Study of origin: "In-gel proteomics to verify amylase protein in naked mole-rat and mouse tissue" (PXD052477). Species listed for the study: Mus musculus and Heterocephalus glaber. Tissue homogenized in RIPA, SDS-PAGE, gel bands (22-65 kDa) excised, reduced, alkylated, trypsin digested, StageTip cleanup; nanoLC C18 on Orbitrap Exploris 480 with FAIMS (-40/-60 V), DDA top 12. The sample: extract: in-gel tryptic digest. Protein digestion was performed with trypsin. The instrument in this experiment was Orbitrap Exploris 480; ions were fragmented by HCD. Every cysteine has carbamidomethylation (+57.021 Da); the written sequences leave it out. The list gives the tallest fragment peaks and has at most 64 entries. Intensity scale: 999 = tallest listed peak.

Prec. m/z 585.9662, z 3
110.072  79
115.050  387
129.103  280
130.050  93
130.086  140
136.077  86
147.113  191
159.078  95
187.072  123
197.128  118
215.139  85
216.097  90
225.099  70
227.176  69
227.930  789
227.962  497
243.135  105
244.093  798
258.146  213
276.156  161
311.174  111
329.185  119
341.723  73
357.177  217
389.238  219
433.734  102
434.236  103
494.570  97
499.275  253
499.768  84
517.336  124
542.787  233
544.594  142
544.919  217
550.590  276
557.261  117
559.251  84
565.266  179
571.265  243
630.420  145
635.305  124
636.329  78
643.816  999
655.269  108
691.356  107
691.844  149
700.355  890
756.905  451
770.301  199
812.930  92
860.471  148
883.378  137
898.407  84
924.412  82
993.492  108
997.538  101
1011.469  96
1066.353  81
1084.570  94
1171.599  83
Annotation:
mz,ion
643.82,y11++
700.36,y12++
244.09,b3
756.91,y13++
115.05,b2
129.10,y1-H2O
499.28,y8++
542.79,y9++
389.24,y3
357.18,b4
258.15,y2-H2O
147.11,y1
276.16,y2
691.84,y12-NH3++
860.47,y7
630.42,y5
130.09,y1-NH3
517.34,y4
635.31,y11-NH3++
187.07,internal-GE
329.19,a4
691.36,y12-H2O++
243.14,internal-EL
997.54,y8
159.08,internal-GE-CO
1084.57,y9
216.10,a3
215.14,internal-EL-CO
1171.60,y10
110.07,imm. H
225.10,internal-SH
227.18,internal-LL
First choice: GGELLDSSHDDIKLEK
How sure: high, 99%
Modified residues: none; Error: +4.6 ppm; Intensity explained: 62%; Protein: ATP-dependent clpX-like chaperone, mitochondrial (Clpx, A0AAX6RBE4); Location: 270-285; Taxon: Heterocephalus glaber; Measured neutral mass: 1754.877 Da